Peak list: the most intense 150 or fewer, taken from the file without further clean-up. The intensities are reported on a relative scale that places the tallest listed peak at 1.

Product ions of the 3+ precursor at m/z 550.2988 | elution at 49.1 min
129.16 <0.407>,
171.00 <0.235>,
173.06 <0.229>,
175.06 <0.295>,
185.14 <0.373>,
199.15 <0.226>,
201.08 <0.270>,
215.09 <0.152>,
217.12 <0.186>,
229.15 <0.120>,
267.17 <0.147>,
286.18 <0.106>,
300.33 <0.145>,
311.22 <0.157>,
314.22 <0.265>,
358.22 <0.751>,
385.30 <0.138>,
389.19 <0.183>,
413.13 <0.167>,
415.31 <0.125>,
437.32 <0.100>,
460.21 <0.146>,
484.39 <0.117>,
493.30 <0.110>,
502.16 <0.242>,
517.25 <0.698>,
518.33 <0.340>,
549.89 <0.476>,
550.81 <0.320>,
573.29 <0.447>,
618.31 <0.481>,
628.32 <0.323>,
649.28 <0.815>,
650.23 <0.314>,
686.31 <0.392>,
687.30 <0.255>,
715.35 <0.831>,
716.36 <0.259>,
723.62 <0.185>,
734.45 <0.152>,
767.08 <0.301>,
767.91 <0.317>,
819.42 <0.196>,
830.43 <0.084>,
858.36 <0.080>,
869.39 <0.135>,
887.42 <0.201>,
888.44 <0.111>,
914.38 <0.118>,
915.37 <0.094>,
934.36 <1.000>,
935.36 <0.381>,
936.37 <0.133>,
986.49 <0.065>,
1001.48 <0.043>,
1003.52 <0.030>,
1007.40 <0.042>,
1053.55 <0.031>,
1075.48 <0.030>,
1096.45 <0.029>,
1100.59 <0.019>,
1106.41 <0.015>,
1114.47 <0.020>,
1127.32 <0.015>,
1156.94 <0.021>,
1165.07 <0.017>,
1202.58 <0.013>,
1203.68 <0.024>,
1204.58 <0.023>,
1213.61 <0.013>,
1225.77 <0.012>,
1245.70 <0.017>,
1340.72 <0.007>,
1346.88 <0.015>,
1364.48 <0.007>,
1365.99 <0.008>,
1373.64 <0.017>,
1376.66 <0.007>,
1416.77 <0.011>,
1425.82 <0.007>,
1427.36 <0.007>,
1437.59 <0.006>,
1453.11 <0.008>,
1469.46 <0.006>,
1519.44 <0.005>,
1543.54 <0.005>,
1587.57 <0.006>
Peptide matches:
- IK[+42.0106]YAMIGDPTGALTR (45%)
- [+42.0106]-IKYAMIGDPTGALTR (35%)
Interpreted peaks for the first candidate: 175.06 [y1], 267.17 [b2-NH3], 358.22 [y7^2+], 389.19 [y3], 460.21 [y4], 517.25 [y5], 618.31 [y6], 649.28 [b5], 650.23 [b5 isotope], 715.35 [y7], 716.36 [y7 isotope], 734.45 [a6], 819.42 [b7], 830.43 [y8], 869.39 [y9-H2O], 887.42 [y9], 888.44 [y9 isotope], 934.36 [b8], 935.36 [b8 isotope], 1003.52 [a9], 1202.58 [y12], 1373.64 [b13]

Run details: Protease used: trypsin. MS2 spectra: HCD, acquired on Orbitrap Fusion. Fragment masses are of low resolution, good to about 0.5 m/z.